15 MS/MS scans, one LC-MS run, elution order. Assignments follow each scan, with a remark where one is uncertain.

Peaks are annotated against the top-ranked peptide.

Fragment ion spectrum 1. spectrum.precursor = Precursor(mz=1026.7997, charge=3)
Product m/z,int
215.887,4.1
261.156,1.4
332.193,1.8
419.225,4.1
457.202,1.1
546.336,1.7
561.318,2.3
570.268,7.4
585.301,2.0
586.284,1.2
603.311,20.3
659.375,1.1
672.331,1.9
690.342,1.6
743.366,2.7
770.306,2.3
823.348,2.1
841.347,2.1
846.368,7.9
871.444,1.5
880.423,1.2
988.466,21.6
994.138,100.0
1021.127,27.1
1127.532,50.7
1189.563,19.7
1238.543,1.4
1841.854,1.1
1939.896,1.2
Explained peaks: [(261.156, "y2+ +NK"), (332.193, "y3+ +A"), (419.225, "y4+ +S"), (603.311, "y6+ +PS"), (770.306, "y7+ +S[Phospho]"), (841.347, "y8+ +A"), (846.368, "b8+"), (570.268, "b10++ +HR"), (1238.543, "b23++"), (585.301, "y6-H2O+"), (586.284, "y6-NH3+"), (672.331, "y7-H3PO4+"), (743.366, "y8-H3PO4+"), (1189.563, "b23-H3PO4++"), (994.138, "precursor-H3PO4+++"), (1021.127, "precursor-NH3+++"), (457.202, "internal PSSAN")]
Rank 1: RGSQNSSEHRPPASSTSEDVKAS[Phospho]PSSANK, 85%; something unlisted, 15%
Precursor mass error: -0.9 ppm

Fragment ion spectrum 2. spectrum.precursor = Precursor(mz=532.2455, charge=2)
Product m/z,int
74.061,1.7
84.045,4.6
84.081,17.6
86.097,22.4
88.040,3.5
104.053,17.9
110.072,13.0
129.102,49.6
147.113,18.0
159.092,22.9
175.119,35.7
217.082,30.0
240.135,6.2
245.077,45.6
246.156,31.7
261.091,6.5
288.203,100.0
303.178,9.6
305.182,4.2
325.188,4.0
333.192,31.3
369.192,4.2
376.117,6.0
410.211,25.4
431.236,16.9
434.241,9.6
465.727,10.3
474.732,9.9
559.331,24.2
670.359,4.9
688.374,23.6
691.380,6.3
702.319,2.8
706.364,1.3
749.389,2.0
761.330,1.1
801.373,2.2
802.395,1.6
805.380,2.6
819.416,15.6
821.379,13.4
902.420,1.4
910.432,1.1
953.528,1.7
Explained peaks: [(175.119, "y1+ +R"), (303.178, "y2+ +Q"), (431.236, "y3+ +Q"), (559.331, "y4+ +K"), (688.374, "y5+ +E"), (819.416, "y6+ +M"), (410.211, "y6++"), (474.732, "y7++ +E"), (245.077, "b2+ +DE"), (376.117, "b3+ +M"), (670.359, "y5-H2O+"), (802.395, "y6-NH3+"), (465.727, "y7-H2O++"), (88.040, "a1+"), (217.082, "a2+"), (261.091, "internal EM"), (84.045, "immonium E-H2O"), (84.081, "immonium K-NH3"), (104.053, "immonium M")]
Rank 1: DEMEKQQR, 99%
Precursor mass error: +0.0 ppm

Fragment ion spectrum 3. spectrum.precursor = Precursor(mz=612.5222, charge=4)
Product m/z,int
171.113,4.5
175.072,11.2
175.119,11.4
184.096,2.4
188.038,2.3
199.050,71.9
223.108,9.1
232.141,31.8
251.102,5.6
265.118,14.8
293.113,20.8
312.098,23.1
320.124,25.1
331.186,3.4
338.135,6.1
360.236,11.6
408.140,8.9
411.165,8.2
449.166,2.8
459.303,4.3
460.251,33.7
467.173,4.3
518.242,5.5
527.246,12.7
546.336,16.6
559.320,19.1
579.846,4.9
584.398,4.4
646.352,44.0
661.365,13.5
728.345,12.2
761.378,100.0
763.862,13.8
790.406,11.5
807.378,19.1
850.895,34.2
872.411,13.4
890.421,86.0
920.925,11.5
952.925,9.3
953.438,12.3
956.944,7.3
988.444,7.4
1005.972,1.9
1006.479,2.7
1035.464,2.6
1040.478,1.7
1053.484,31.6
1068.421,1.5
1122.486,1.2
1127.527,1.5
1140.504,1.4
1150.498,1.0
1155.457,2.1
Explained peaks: -
Rank 1: unidentified

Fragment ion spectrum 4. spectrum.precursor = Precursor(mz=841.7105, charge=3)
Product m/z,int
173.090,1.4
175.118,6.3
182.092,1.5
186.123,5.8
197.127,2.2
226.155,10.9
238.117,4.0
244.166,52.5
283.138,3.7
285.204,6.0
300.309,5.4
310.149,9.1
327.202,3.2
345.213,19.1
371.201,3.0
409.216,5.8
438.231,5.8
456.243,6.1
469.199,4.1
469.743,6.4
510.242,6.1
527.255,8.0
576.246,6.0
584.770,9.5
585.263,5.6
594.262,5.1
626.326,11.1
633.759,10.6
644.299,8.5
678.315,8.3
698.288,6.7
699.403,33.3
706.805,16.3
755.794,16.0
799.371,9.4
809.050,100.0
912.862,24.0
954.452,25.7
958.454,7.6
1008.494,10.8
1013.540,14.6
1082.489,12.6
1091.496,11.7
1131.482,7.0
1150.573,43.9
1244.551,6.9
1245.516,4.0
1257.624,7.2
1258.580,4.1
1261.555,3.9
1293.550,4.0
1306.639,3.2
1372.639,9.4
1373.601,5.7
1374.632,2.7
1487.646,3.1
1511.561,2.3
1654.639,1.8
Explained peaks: [(244.166, "y2+ +PK"), (345.213, "y3+ +T"), (699.403, "y7+"), (1013.540, "y9+ +WQ"), (1372.639, "y12+ +DED"), (285.204, "b2+ +RK"), (626.326, "b5+ +PED"), (576.246, "b9++"), (633.759, "b10++ +D"), (755.794, "b12++ +ED"), (912.862, "b14++ +WQ"), (226.155, "y2-H2O+"), (327.202, "y3-H2O+"), (678.315, "y12-NH3++"), (469.743, "b8-H3PO4++"), (527.255, "b9-H3PO4++"), (584.770, "b10-H3PO4++"), (706.805, "b12-H3PO4++"), (1091.496, "b19-H3PO4++"), (1131.482, "b19-H2O++"), (809.050, "precursor-H3PO4+++"), (283.138, "internal QPG"), (456.243, "internal PGTVT")]
Rank 1: RKPEDRS[Phospho]SDDEDWQPGTVTPK, 55%; RKPEDRSS[Phospho]DDEDWQPGTVTPK, 45%
Source protein: DNA repair and recombination protein RAD54-like (Rad54l, P70270)
Organism: Mus musculus

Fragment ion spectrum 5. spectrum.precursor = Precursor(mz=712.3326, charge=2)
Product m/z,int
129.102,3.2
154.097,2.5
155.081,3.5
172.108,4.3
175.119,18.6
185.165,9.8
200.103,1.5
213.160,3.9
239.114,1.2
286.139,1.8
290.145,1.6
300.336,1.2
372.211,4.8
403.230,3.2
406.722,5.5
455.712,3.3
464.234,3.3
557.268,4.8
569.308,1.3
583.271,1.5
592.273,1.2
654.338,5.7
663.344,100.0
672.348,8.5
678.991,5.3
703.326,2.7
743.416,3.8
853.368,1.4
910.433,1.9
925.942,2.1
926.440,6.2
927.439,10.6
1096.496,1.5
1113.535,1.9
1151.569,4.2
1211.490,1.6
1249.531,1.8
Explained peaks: [(175.119, "y1+ +R"), (290.145, "y2+ +D"), (403.230, "y3+ +L"), (743.416, "y6+ +PSR"), (372.211, "y6++"), (455.712, "y7++ +S[Phospho]"), (213.160, "b2+ +IV"), (406.722, "y7-H3PO4++"), (464.234, "y8-H3PO4++"), (1113.535, "y10-H3PO4+"), (557.268, "y10-H3PO4++"), (583.271, "b6-H3PO4+"), (1151.569, "b11-H3PO4+"), (185.165, "a2+"), (663.344, "precursor-H3PO4++"), (703.326, "precursor-H2O++"), (286.139, "internal VGE"), (569.308, "internal PSRLD")]
Rank 1: IVGEDS[Phospho]PSRLDR, 99%
Precursor mass error: +0.2 ppm
Source protein: Nuclear receptor corepressor 2 (Ncor2, Q9WU42)
Organism: Mus musculus

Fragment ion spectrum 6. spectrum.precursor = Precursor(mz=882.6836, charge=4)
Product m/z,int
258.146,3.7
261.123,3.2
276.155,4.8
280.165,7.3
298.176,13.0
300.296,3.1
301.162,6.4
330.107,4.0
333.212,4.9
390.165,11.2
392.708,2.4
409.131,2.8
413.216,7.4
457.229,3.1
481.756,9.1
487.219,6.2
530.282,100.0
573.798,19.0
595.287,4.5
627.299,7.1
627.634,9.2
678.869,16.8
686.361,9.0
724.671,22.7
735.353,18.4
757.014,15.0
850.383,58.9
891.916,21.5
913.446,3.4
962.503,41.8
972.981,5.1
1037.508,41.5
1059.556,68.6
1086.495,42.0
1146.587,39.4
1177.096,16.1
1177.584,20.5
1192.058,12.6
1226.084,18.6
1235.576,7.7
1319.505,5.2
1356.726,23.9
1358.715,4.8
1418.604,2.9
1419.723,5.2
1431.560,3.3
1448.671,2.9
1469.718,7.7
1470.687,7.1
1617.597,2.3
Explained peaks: [(276.155, "y2+ +EK"), (413.216, "y3+ +H"), (962.503, "y9+"), (481.756, "y9++"), (1059.556, "y10+ +P"), (530.282, "y10++"), (1146.587, "y11+ +S"), (573.798, "y11++"), (1356.726, "y13+ +PI"), (678.869, "y13++"), (301.162, "b3+ +GSR"), (735.353, "b13++"), (891.916, "b16++ +PSE"), (627.299, "b17+++ +P"), (1086.495, "b19++ +YE"), (724.671, "b19+++"), (757.014, "b20+++ +P"), (258.146, "y2-H2O+"), (686.361, "b13-H3PO4++"), (972.981, "b18-H3PO4++"), (1037.508, "b19-H3PO4++"), (1226.084, "b22-H2O++"), (261.123, "internal PY"), (280.165, "internal IPS-H2O"), (298.176, "internal IPS"), (390.165, "internal EPY"), (487.219, "internal PYEP"), (627.634, "b17+++ M+1")]
Rank 1: GSRPGKS[Phospho]PERSHIPSEPYEPISPPQGPAVHEK, 55%; GSRPGKSPERS[Phospho]HIPSEPYEPISPPQGPAVHEK, 20%; something unlisted, 25%

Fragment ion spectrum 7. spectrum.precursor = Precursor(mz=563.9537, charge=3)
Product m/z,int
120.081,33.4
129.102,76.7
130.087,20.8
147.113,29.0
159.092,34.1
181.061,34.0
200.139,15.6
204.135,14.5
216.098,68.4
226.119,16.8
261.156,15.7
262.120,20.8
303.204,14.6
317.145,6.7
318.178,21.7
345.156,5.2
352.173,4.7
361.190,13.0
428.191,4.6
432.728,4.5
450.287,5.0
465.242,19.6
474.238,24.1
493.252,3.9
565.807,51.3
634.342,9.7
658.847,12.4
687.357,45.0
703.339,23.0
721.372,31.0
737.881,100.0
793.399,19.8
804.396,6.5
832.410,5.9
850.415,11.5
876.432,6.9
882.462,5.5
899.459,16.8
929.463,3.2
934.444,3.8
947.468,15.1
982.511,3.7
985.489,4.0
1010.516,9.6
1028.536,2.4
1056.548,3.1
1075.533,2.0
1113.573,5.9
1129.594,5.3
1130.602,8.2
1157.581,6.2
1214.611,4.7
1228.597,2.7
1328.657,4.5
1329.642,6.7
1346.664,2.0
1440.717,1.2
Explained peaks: -
Rank 1: unidentified

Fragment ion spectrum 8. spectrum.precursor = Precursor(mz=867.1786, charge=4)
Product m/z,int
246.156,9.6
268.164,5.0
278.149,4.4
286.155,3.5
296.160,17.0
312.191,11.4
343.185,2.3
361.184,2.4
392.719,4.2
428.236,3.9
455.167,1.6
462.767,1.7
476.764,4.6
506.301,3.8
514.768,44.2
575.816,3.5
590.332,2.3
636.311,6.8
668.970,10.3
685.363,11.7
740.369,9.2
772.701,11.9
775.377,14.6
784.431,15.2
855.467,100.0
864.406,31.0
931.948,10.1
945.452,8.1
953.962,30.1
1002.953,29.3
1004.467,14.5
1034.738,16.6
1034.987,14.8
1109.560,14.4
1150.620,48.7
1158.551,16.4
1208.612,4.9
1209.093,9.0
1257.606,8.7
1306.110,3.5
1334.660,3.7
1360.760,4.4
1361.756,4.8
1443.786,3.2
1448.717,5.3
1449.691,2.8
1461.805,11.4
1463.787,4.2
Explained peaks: [(775.377, "y7+"), (514.768, "y9++ +PR"), (1002.953, "y18++"), (668.970, "y18+++"), (1158.551, "y21++ +PLT"), (772.701, "y21+++"), (1306.110, "y24++ +PPT"), (685.363, "b6+"), (343.185, "b6++"), (784.431, "b7+ +V"), (392.719, "b7++"), (855.467, "b8+ +A"), (428.236, "b8++"), (476.764, "b9++ +P"), (1150.620, "b11+ +PT"), (575.816, "b11++"), (1360.760, "b13+ +PL"), (1461.805, "b14+ +T"), (953.962, "y18-H3PO4++"), (1109.560, "y21-H3PO4++"), (1208.612, "y23-H3PO4++"), (1443.786, "b14-H2O+"), (268.164, "internal VAP"), (278.149, "internal PPT-H2O"), (296.160, "internal PPT"), (312.191, "internal TPL"), (506.301, "internal PPTPL"), (1361.756, "b13+ M+1")]
Rank 1: LRGTQEVAPPTPLTPTSHTANTS[Phospho]PRPVSGMER, 80%; something unlisted, 20%

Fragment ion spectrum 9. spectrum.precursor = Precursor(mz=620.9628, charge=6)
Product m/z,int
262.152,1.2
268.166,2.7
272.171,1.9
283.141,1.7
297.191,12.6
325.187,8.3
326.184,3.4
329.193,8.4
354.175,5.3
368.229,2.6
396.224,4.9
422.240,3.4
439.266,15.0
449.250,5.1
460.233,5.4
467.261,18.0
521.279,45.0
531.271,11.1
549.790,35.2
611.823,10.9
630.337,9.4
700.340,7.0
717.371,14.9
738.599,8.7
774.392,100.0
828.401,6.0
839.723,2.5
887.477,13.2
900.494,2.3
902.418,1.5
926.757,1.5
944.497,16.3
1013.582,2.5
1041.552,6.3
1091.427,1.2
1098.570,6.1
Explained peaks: [(272.171, "y2+ +PR"), (329.193, "y3+ +G"), (460.233, "y4+ +M"), (531.271, "y5+ +A"), (630.337, "y6+ +V"), (717.371, "y7+ +S"), (774.392, "y8+ +G"), (887.477, "y9+ +L"), (944.497, "y10+ +G"), (1041.552, "y11+ +P"), (521.279, "y11++"), (1098.570, "y12+ +G"), (549.790, "y12++"), (297.191, "b3+ +KAP"), (700.340, "y7-NH3+"), (611.823, "y14-H2O++"), (268.166, "internal PGL"), (283.141, "internal QGP"), (325.187, "internal GPGL")]
Rank 1: KAPGSDPFMSSGQGPNGGMGDPYSRAAGPGLGSVAMGPR at M+2, 80%; KAPGSDPFMSSGQGPN[Deamidated]GGMGDPYSRAAGPGLGSVAMGPR at M+1, 10%
Source protein: AT-rich interactive domain-containing protein 1A (Arid1a, A2BH40)
Organism: Mus musculus

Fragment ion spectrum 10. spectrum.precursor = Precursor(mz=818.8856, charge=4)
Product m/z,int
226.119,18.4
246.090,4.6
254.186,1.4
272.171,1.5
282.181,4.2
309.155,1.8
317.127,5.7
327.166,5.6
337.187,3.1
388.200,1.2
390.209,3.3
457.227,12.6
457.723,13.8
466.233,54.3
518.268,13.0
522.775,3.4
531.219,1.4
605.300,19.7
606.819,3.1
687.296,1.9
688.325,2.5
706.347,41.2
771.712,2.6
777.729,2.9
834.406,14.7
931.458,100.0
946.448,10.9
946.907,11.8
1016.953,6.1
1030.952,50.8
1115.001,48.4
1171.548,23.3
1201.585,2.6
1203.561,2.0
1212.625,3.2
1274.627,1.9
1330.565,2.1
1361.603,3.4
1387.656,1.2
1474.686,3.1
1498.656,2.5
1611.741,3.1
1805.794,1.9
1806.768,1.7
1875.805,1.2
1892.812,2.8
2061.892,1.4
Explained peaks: -
Rank 1: unassigned

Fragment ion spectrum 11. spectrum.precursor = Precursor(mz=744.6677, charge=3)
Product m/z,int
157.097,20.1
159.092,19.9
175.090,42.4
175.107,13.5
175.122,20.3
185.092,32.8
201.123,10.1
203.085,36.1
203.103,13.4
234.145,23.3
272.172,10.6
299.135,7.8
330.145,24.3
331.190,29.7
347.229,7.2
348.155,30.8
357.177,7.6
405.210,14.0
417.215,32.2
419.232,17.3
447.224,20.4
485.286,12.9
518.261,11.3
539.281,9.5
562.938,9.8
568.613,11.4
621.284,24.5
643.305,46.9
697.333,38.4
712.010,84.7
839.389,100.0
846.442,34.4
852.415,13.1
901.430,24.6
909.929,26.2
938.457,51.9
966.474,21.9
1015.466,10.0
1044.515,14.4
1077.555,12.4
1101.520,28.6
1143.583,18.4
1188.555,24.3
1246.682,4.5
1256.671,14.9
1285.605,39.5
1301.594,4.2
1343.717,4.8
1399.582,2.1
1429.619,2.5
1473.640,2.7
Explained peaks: [(175.122, "y1+ +R"), (331.190, "y5++"), (417.215, "y7++ +GD"), (1429.619, "y12+"), (1015.466, "y17++"), (203.085, "b2+ +AM"), (1399.582, "b12+"), (852.415, "y15-H3PO4++"), (909.929, "y16-H3PO4++"), (966.474, "y17-H3PO4++"), (1301.594, "b12-H3PO4+"), (1473.640, "b14-H3PO4+"), (175.090, "a2+"), (712.010, "precursor-H3PO4+++"), (357.177, "internal LDQ")]
Rank 1: AMLDQLMGTS[Phospho]RDGDTTRQR, 70%; AMLDQLMGT[Phospho]SRDGDTTRQR, 15%; something unlisted, 15%
Source protein: Putative RNA-binding protein Luc7-like 2 (Luc7l2, Q7TNC4)
Organism: Mus musculus

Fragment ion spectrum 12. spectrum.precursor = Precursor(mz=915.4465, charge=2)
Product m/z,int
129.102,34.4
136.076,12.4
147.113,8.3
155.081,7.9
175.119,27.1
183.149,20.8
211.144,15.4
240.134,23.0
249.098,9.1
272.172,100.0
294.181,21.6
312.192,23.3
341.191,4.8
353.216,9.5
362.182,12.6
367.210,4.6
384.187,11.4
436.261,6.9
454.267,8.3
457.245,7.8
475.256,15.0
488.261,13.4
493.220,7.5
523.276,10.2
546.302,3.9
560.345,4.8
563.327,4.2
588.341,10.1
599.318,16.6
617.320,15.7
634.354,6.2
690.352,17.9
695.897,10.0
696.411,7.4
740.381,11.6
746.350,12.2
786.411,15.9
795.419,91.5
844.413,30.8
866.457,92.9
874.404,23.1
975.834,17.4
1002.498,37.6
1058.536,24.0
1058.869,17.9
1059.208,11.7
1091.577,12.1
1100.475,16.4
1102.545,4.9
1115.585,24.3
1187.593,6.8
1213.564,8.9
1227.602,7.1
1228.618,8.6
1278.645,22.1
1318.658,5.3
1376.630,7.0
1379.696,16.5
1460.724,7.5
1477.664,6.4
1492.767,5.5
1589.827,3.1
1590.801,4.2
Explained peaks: [(175.119, "y1+ +R"), (272.172, "y2+ +P"), (1100.475, "y8+"), (1213.564, "y9+ +I"), (1376.630, "y10+ +Y"), (1477.664, "y11+ +T"), (844.413, "y13++ +PL"), (240.134, "b3+ +AAP"), (353.216, "b4+ +L"), (454.267, "b5+ +T"), (617.320, "b6+ +Y"), (341.191, "y3-H3PO4+"), (488.261, "y4-H3PO4+"), (746.350, "y6-H3PO4+"), (874.404, "y7-H3PO4+"), (1002.498, "y8-H3PO4+"), (1115.585, "y9-H3PO4+"), (1278.645, "y10-H3PO4+"), (1379.696, "y11-H3PO4+"), (690.352, "y11-H3PO4++"), (1492.767, "y12-H3PO4+"), (1589.827, "y13-H3PO4+"), (795.419, "y13-H3PO4++"), (436.261, "b5-H2O+"), (599.318, "b6-H2O+"), (1460.724, "b13-H3PO4+"), (866.457, "precursor-H3PO4++"), (183.149, "internal PL-CO"), (211.144, "internal PL"), (294.181, "internal PLT-H2O"), (312.192, "internal PLT"), (475.256, "internal PLTY"), (588.341, "internal PLTYI"), (136.076, "immonium Y")]
Rank 1: AAPLTYIKQEEFS[Phospho]PR, 99%
Precursor mass error: +1.3 ppm
Source protein: Nuclear receptor corepressor 1 (Ncor1, Q60974)
Organism: Mus musculus

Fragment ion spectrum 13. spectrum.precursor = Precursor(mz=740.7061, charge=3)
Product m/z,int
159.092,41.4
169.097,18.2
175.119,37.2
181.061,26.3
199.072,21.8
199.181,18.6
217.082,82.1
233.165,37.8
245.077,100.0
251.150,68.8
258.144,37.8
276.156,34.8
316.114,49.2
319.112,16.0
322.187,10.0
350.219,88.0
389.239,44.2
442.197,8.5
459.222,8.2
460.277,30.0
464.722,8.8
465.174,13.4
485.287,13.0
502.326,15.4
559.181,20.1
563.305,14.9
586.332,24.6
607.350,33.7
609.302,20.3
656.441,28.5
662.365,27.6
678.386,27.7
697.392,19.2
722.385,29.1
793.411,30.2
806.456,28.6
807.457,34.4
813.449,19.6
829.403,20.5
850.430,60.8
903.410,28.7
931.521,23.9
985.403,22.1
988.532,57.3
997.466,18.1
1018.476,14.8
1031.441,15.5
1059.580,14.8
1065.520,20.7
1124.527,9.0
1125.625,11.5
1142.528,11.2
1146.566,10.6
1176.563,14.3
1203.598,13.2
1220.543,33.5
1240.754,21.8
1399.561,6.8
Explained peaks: [(276.156, "y2+ +EK"), (389.239, "y3+ +L"), (502.326, "y4+ +I"), (931.521, "y9+"), (988.532, "y10+ +G"), (1059.580, "y11+ +A"), (459.222, "b5+"), (903.410, "b9+"), (258.144, "y2-H2O+"), (442.197, "b5-NH3+"), (1142.528, "b12-H2O+")]
Rank 1: LNSGSLSEDLGSAGGSGDIILEK at M+1, 90%
Source protein: Histone-lysine N-methyltransferase EHMT2 (Ehmt2, Q9Z148)
Organism: Mus musculus

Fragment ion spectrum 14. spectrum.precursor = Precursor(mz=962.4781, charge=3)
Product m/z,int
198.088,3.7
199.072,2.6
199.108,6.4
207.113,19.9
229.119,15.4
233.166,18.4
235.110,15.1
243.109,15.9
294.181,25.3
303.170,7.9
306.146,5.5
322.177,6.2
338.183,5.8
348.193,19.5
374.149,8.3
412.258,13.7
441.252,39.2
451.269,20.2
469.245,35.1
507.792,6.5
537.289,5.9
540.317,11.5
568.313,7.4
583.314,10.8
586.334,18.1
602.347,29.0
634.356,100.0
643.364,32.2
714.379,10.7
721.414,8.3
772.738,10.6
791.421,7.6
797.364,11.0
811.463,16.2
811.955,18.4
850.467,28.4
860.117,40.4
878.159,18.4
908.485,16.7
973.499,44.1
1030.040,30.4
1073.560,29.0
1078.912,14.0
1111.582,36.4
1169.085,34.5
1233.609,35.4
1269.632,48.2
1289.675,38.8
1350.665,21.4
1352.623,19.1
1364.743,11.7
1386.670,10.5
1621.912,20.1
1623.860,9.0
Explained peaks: [(338.183, "y2+ +YR"), (451.269, "y3+ +L"), (721.414, "y12++"), (850.467, "y14++ +EE"), (973.499, "y16++ +MD"), (1030.040, "y17++ +I"), (1111.582, "y18++ +Y"), (1169.085, "y19++ +D"), (1233.609, "y20++ +E"), (1350.665, "y22++ +YA"), (348.193, "b3+ +LAY"), (306.146, "internal AYA")]
Rank 1: LAYAEDYIMDEEHSRLVGLLDLYR at M+1, 90%
Source protein: Steroid hormone receptor ERR2 (Esrrb, Q61539)
Organism: Mus musculus

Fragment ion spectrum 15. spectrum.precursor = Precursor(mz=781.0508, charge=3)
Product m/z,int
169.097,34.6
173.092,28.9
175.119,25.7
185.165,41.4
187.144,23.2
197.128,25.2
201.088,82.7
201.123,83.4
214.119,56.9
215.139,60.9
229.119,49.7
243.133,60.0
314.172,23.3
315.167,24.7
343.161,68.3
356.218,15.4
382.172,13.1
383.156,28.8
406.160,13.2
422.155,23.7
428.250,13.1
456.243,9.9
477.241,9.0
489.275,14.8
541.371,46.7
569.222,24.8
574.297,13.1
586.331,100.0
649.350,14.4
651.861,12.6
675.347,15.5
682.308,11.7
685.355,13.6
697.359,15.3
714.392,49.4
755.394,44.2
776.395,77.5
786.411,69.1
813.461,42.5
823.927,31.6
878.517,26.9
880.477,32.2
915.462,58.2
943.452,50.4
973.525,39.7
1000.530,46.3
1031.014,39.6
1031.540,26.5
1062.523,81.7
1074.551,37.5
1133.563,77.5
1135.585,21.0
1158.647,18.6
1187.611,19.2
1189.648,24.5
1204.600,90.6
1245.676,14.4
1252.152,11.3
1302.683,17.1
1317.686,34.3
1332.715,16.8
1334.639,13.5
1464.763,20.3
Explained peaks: [(786.411, "y8+"), (915.462, "y9+ +E"), (1062.523, "y10+ +F"), (1133.563, "y11+ +A"), (1204.600, "y12+ +A"), (1317.686, "y13+ +L"), (1464.763, "y14+ +F"), (943.452, "y17++ +YEE"), (214.119, "b3+ +AAA"), (343.161, "b4+ +E"), (456.243, "b5+ +I"), (315.167, "a4+"), (428.250, "a5+"), (314.172, "internal AEI"), (406.160, "internal EEF"), (422.155, "internal YEE"), (569.222, "internal YEEF")]
Rank 1: AAAEIYEEFLAAFEGSD[Dehydrated]GNKVK, 20%; AAAEIYEEFLAAFEGS[Dehydrated]DGNKVK, 20%; something unlisted, 60%

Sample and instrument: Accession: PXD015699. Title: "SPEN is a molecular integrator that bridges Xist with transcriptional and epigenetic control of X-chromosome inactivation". Sample from Mus musculus. Conditions of this sample: material: nuclear extract; extract: GFP-trap immunoprecipitate. Enzymatic digestion was performed using trypsin. Peptides were fragmented with HCD and the spectra were recorded on Q Exactive HF-X.